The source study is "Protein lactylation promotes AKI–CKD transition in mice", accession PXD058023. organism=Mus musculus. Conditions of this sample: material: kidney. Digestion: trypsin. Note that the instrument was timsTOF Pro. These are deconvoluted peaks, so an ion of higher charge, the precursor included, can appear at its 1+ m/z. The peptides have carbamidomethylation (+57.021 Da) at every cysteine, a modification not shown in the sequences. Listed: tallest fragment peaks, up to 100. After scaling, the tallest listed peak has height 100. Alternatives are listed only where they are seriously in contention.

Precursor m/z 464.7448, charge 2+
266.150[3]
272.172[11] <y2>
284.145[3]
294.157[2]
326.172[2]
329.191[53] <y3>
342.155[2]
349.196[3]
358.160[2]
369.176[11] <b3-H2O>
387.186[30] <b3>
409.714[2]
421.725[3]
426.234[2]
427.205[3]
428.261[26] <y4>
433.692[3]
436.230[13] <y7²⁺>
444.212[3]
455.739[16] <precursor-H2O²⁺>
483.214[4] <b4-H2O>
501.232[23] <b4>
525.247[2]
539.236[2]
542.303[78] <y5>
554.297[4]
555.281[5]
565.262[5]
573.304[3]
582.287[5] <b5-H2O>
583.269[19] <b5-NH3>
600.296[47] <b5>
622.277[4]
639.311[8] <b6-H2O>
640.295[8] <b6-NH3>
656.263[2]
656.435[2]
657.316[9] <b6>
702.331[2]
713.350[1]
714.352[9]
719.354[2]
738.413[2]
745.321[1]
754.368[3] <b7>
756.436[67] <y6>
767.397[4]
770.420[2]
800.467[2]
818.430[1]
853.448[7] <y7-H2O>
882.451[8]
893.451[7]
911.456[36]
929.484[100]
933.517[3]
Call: GDK[hydroxyisobutyryl]NVGPR (prob. 0.90)
Mass error: -2.5 ppm | Matched intensity: 64% | Cleavages seen: 7 of 7 | Precursor neutral mass: 927.475 Da